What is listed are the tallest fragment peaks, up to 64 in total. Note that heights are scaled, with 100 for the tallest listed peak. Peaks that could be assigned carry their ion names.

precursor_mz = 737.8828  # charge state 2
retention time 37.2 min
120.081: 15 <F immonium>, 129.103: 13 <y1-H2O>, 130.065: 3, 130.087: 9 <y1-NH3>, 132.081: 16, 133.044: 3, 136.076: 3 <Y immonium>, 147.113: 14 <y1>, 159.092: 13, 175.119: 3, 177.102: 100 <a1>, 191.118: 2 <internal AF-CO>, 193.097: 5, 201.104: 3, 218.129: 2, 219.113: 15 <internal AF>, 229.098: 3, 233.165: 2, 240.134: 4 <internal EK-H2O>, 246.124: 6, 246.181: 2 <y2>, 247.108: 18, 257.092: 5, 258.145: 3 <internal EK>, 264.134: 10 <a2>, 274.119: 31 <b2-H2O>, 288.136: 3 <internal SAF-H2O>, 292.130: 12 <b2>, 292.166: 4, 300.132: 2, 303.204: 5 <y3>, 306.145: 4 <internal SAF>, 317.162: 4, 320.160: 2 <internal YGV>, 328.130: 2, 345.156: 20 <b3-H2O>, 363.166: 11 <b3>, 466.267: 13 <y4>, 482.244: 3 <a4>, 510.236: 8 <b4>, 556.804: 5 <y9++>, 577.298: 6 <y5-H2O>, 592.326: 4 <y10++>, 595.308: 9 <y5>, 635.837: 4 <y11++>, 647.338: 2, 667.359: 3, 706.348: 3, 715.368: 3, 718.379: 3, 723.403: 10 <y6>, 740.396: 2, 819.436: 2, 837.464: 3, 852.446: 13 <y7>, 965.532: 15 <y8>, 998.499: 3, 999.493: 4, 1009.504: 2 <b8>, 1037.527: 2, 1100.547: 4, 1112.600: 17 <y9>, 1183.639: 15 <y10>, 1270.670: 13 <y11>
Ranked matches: {"(cam)-FSAFLEKEYGVK": "fairly confident, 85%"}
Modifications: carbamidomethylation on the N-terminus
Monoisotopic mass: 1473.7504 Da
Intensity explained: 76%
Cleavages seen: 11 of 11
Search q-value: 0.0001
Order not fixed by the main ion series: none

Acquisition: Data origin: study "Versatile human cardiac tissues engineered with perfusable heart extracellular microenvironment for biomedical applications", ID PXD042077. Biological source: Sus scrofa domesticus. Sample details: material: decellularized heart extracellular matrix hydrogel. Peptides were generated by digestion with trypsin. Setup: Q Exactive HF, HCD.